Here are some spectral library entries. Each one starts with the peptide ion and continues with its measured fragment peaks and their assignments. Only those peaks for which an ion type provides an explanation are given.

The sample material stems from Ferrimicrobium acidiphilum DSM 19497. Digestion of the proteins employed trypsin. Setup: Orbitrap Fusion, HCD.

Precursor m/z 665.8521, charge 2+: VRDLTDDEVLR
[700.36,1.00](b6+) [516.31,0.86](y4+) [815.39,0.84](b7+)
[1043.50,0.79](b9+) [631.34,0.72](y5+) [1075.52,0.68](y9+)
[175.12,0.49](y1+) [960.50,0.42](y8+) [1156.59,0.40](b10+)
Match confidence: 99%

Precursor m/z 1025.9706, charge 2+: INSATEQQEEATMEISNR
[1179.54,1.00](y10+) [1307.59,0.91](y11+) [1435.65,0.87](y12+)
[1050.49,0.85](y9+) [376.20,0.71](y3+) [1665.74,0.65](y14+)
[921.45,0.62](y8+) [850.42,0.62](y7+) [489.28,0.53](y4+)
[1564.69,0.48](y13+) [618.32,0.38](y5+) [749.37,0.34](y6+)
[1290.58,0.33](y11-NH3+) [228.13,0.22](b2+) [315.17,0.18](b3+)
[1546.68,0.18](y13-H2O+) [1736.79,0.18](y15+) [1289.58,0.17](y11-H2O+)
[984.43,0.16](b9-NH3+) [297.16,0.14](b3-H2O+) [744.35,0.14](b7+)
[616.29,0.12](b6+) [709.32,0.12](y12-H2O++) [289.16,0.11](y2+)
[211.11,0.09](b2-NH3+)
Match confidence: 99%

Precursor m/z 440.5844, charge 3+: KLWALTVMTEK
[508.24,1.00](y4+) [499.30,0.54](b4+) [708.36,0.52](y6+)
[377.20,0.43](y3+) [612.39,0.43](b5+) [607.32,0.31](y5+)
[695.42,0.31](b6-H2O+) [713.44,0.26](b6+) [276.16,0.14](y2+)
[371.21,0.14](internal LWA) [129.10,0.14](y1-H2O+)
Match confidence: 99%